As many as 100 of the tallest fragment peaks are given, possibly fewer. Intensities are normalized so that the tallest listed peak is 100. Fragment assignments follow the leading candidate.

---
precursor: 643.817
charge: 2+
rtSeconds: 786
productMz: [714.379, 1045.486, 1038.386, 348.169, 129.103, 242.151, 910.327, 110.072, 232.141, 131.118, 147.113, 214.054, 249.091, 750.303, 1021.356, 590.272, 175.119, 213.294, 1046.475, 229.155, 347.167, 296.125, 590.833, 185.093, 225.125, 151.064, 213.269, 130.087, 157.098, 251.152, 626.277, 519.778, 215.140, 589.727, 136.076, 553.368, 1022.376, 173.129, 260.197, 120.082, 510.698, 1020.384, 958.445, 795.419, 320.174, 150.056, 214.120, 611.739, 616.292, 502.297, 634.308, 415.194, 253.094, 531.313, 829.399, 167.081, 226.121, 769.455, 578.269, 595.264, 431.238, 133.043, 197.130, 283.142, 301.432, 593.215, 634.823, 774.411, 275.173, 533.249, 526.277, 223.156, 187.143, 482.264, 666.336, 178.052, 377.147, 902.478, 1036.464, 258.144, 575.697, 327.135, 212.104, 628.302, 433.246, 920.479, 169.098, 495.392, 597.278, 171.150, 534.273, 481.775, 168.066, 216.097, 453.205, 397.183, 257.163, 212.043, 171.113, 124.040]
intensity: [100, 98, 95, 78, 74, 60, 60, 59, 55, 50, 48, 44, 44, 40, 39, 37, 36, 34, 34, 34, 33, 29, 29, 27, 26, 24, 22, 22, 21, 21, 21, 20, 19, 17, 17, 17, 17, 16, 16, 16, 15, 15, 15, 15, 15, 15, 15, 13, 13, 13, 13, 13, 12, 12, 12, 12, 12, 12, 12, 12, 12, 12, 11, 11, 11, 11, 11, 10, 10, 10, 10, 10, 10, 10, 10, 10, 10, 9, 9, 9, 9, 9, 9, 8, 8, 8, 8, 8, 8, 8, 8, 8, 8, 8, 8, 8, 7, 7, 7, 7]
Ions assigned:
y1	147.11
y2	275.17
y4	502.30
y6	714.38
y7	829.40
y8	958.45
y9	1045.49
b2	242.15
y1-H2O	129.10
y1-NH3	130.09
y2-H2O	257.16
y2-NH3	258.14
y10-H2O(2+)	578.27
b2-NH3	225.13
Best match: LQSEDPDNLQK
Reliability: 99%
Formula: C53H87N15O22; Cleavages seen: 7 of 10; Source protein: Uncharacterized protein si:ch211-14a17.10 isoform X1 (si:ch211-14a17.10, A0AC58HQF3); Protein positions: 478-488; Precursor neutral mass: 1285.619 Da

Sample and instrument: The biological source of the sample is Danio rerio. Sample details: material: gastrointestinal tract. Protease used: trypsin. The spectra come from Q Exactive HF, and fragmentation was by HCD.